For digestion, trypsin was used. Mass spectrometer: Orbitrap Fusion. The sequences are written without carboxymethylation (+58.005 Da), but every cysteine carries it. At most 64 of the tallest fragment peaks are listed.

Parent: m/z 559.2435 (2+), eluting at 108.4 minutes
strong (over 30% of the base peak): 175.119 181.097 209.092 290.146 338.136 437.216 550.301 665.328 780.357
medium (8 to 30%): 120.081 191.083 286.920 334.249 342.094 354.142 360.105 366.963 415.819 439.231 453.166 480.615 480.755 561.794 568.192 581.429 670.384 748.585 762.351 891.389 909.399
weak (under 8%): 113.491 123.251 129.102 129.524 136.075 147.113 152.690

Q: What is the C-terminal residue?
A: That is arginine (R).

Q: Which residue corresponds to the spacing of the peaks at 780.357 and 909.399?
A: gap=129.042; residue=glutamate (E); residue mass=129.043

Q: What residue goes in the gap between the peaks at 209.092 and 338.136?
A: A residue mass of 129.043, that of glutamate (E), matches the observed gap of 129.044.

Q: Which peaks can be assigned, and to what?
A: {"imm(F)": 120.081, "y1": 175.119, "a2": 181.097, "b2-H2O": 191.083, "b2": 209.092, "y2": 290.146, "b3": 338.136, "int. EDD-H2O": 342.094, "int. EDD": 360.105, "y3": 437.216, "b4": 453.166, "y4": 550.301, "b5": 568.192, "y5": 665.328, "y6-H2O": 762.351, "y6": 780.357, "y7-H2O": 891.389, "y7": 909.399}

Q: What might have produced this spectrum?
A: (-17.03)-QPEDDLFDR (99%)

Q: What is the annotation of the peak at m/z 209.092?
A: What appears at m/z 209.092 is b2, namely the first 2 residues (QP), charge 1+.

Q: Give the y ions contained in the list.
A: y1, y2, y3, y4, y5, y6 and y7.

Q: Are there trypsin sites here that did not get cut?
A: None present.